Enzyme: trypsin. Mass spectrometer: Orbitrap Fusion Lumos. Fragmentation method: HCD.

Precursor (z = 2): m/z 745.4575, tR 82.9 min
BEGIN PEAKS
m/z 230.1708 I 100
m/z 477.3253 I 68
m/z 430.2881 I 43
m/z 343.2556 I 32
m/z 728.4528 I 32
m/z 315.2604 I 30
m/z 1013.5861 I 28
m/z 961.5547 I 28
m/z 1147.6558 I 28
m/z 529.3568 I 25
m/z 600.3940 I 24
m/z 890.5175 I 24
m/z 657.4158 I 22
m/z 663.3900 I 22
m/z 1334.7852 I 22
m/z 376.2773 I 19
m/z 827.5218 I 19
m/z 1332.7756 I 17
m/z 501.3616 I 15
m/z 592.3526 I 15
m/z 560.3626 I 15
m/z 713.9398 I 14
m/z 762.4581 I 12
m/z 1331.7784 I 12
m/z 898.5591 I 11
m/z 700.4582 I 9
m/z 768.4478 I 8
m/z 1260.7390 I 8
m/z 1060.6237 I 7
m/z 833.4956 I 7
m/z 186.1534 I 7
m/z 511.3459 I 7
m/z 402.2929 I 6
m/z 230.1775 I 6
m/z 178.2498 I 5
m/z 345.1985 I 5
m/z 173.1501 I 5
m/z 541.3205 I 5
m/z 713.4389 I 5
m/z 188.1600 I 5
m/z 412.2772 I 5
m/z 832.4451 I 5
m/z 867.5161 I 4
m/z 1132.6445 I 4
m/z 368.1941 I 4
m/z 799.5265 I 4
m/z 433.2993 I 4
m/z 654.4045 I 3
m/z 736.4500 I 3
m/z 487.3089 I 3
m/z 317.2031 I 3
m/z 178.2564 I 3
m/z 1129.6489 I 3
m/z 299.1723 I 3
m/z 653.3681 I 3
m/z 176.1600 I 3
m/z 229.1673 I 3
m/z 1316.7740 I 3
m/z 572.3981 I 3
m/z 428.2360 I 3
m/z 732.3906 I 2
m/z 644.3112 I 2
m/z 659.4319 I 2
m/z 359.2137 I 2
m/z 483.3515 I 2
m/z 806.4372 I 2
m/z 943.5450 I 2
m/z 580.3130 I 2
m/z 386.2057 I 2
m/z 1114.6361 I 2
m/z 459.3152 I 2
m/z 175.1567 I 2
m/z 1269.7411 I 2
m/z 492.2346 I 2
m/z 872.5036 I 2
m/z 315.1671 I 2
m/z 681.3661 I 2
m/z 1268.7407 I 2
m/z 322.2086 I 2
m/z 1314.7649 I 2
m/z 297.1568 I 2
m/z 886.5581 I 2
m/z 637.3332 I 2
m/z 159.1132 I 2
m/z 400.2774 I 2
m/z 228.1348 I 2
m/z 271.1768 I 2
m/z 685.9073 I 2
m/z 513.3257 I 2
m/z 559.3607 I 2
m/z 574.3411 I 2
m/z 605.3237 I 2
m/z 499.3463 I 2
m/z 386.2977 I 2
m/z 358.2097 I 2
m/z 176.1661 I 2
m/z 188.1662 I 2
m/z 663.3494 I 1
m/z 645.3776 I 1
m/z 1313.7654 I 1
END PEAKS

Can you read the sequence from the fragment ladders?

The neutral mass is 1488.900 Da for the 2+ precursor at m/z 745.4575.

y fragments, read from the C-terminus, starting with one water and one proton (19.018):
y1 376.2773: +357.2595 = K(+229.16)
y2 477.3253: +101.0480 = T
y3 592.3526: +115.0273 = D
y4 663.3900: +71.0374 = A
y5 762.4581: +99.0681 = V
y6 833.4956: +71.0375 = A
y7 890.5175: +57.0219 = G
y8 961.5547: +71.0372 = A
y9 1060.6237: +99.0690 = V
y10 1147.6558: +87.0321 = S
Subtracting the last y ion from MH+: 342.25 = L/I with the terminal +229.16

b series read N-terminus first; origin at a proton (1.007):
b1 343.2556: +342.2483 = L/I with the terminal +229.16
b2 430.2881: +87.0325 = S
b3 529.3568: +99.0687 = V
b4 600.3940: +71.0372 = A
b5 657.4158: +57.0218 = G
b6 728.4528: +71.0370 = A
b7 827.5218: +99.0690 = V
b8 898.5591: +71.0373 = A
b9 1013.5861: +115.0270 = D
b10 1114.6361: +101.0500 = T
From the final b ion to the full peptide (MH+, water subtracted): 357.26 = K(+229.16)

So the match is [TMT6plex]-ISVAGAVADTK[TMT6plex], and its mass works out to 1488.892 Da. The steps do not tell L from I, so the letters chosen there are not shown by the ladders.

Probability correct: 99%
Fragment annotation: 376.2773 y1; 477.3253 y2; 592.3526 y3; 663.3900 y4; 762.4581 y5; 833.4956 y6; 890.5175 y7; 961.5547 y8; 1060.6237 y9; 1147.6558 y10; 343.2556 b1; 430.2881 b2; 529.3568 b3; 600.3940 b4; 657.4158 b5; 728.4528 b6; 827.5218 b7; 898.5591 b8; 1013.5861 b9; 1114.6361 b10; 459.3152 y2-H2O; 574.3411 y3-H2O; 645.3776 y4-H2O; 872.5036 y7-H2O; 943.5450 y8-H2O; 1129.6489 y10-H2O; 412.2772 b2-H2O; 511.3459 b3-H2O; 315.2604 a1; 402.2929 a2; 501.3616 a3; 572.3981 a4; 700.4582 a6; 799.5265 a7; 736.4500 prec-H2O++; 228.1348 int VAG; 299.1723 int VAGA; 315.1671 int SVAG; 230.1708 cleaved tag
Another precursor seems to contribute: [TMT6plex]-DM[Oxidation]ILNVPSK[TMT6plex], 2+, precursor 745.94. Ions: 492.2346 b2; 560.3626 y3; 659.4319 y4; 832.4451 b5; 886.5581 y6